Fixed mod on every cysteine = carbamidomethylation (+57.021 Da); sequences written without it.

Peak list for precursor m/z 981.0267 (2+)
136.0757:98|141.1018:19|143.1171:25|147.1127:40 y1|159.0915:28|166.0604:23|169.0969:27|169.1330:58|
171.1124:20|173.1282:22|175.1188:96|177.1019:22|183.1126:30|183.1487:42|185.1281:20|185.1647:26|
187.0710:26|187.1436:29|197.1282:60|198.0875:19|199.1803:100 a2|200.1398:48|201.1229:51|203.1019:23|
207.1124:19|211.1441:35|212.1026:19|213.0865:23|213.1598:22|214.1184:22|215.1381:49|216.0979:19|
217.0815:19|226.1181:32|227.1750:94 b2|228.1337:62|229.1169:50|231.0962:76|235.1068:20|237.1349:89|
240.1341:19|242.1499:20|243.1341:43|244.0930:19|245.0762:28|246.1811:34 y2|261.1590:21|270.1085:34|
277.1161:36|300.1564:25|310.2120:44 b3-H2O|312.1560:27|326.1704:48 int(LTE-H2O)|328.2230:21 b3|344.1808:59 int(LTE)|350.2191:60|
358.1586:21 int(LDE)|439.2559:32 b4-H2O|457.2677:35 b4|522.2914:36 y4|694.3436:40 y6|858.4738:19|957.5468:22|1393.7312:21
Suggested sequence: ILTELLDELNIGDFEVK - 90%
Modifications: none | Molecular formula: C89H145N19O30 | Error: -0.8 ppm | Backbone bonds with an ion: 7 of 16

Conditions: Proteolysis: trypsin. Fragmentation | HCD.